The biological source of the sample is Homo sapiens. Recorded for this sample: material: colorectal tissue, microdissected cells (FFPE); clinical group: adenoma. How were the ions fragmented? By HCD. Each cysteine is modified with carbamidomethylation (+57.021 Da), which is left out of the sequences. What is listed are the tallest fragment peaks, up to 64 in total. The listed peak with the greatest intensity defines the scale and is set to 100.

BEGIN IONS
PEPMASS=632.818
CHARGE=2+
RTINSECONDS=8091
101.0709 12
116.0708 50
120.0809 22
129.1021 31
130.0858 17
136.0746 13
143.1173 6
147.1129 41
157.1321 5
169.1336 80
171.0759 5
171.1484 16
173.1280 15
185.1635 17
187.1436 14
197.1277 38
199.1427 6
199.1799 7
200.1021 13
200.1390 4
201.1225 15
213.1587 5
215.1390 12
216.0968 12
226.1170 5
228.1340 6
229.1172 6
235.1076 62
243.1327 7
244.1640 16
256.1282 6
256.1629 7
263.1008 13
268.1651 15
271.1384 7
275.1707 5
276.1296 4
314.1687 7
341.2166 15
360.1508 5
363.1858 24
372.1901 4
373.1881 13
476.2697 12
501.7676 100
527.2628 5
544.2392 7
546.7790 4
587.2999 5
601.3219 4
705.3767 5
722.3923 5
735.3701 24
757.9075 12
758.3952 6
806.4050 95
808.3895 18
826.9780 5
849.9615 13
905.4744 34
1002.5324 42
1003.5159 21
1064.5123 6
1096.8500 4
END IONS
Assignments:
147.1129,y1 +K
363.1858,y3 +SE
476.2697,y4 +I
735.3701,y6 +MQ
806.4050,y7 +A
905.4744,y8 +V
1002.5324,y9 +P
501.7676,y9++
263.1008,b2 +DF
360.1508,b3 +P
129.1021,y1-H2O
130.0858,y1-NH3
587.2999,y5-NH3
235.1076,a2
169.1336,internal PV-CO
173.1280,internal IS-CO
197.1277,internal PV
201.1225,internal IS
268.1651,internal PVA
373.1881,internal MQI
527.2628,internal PVAMQ
101.0709,immonium Q
120.0809,immonium F
Match: DFPVAMQISEK (0.99)
Modifications: none
Molecular formula: C56H89N13O18S
Monoisotopic mass: 1263.6169 Da
Organism: Homo sapiens
Neutral mass: 1263.621 Da
Residues whose order the peaks leave open: D1-F2, M6-Q7, S9-E10